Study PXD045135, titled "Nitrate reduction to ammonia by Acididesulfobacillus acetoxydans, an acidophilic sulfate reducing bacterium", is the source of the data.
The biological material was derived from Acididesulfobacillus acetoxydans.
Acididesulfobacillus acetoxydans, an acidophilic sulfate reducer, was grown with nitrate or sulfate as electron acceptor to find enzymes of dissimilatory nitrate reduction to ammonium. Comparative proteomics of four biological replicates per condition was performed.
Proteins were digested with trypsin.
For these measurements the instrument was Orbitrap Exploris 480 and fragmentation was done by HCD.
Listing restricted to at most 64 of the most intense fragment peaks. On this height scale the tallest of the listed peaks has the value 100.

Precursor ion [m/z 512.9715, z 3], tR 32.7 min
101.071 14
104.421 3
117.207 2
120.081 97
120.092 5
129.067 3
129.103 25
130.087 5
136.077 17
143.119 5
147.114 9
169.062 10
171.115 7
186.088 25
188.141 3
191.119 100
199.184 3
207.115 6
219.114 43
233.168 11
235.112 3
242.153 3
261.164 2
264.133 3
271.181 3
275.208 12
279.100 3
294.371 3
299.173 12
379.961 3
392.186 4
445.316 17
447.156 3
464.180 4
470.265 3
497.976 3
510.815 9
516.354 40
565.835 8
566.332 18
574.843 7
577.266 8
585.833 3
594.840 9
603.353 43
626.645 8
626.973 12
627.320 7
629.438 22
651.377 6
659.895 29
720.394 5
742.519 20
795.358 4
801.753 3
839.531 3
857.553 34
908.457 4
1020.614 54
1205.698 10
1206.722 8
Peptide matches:
1. AFLGQYDLLAGLKK (confidence 90%)
PTMs: none
Calculated monoisotopic mass: 1535.8712 Da
Precursor error: +14.0 ppm
Share of listed intensity explained: 85%
Species: Acididesulfobacillus acetoxydans
Residues the ladder does not order: A1-F2, G11-L12
Peak annotations:
101.071	Q immonium
120.081	F immonium
129.067	internal AG
129.103	y1-H2O
130.087	y1-NH3
136.077	Y immonium
143.119	internal LG-CO
147.114	y1
171.115	internal LG
186.088	internal GQ
191.119	a2
219.114	b2
242.153	internal LAG
275.208	y2
279.100	internal YD
299.173	internal LGQ
392.186	internal YDL
445.316	y4
464.180	internal GQYD
510.815	y9^2+
516.354	y5
565.835	y10-H2O^2+
566.332	y10-NH3^2+
574.843	y10^2+
594.840	y11-NH3^2+
603.353	y11^2+
629.438	y6
651.377	y12-NH3^2+
659.895	y12^2+
742.519	y7
839.531	y8-H2O
857.553	y8
908.457	b8
1020.614	y9
1205.698	y11